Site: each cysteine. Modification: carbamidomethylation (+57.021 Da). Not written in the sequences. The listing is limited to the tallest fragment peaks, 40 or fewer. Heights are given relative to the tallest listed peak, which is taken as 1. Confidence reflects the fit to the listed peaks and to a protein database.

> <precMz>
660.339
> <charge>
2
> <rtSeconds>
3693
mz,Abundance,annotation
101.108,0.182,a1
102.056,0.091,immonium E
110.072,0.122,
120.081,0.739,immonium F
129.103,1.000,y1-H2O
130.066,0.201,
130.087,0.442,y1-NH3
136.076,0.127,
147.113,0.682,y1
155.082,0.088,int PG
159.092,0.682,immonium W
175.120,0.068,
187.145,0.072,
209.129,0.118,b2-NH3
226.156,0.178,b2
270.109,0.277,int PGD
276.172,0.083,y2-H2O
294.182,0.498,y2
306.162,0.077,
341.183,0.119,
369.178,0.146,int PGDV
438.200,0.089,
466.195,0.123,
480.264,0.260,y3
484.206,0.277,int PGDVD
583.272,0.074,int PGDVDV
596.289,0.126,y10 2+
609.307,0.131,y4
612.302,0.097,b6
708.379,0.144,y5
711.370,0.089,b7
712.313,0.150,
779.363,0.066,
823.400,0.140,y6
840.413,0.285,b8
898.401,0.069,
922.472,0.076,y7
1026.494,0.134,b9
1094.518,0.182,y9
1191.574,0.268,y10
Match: KPGDVDVEWFK (0.99)
Modified residues: none
Elemental formula: C62H90N14O18
Calculated monoisotopic mass: 1318.6558 Da
Bonds covered: 9 of 10

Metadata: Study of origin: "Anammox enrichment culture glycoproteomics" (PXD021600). Organisms in this study: Candidatus Kuenenia stuttgartensis and Candidatus Brocadia sapporoensis. The study characterises the surface-layer protein glycosylation of anammox bacteria, mainly Ca. Kuenenia stuttgartiensis, using a new untargeted glycoproteomics approach that bins glycan masses from high-resolution shotgun proteomics data. Enrichment culture biomass and a gel-isolated putative surface-layer protein of Ca. Brocadia sapporoensis were analysed. The sample: material: enrichment culture biomass. Protein cleavage by trypsin. Fragmentation by HCD; spectra measured on Q Exactive.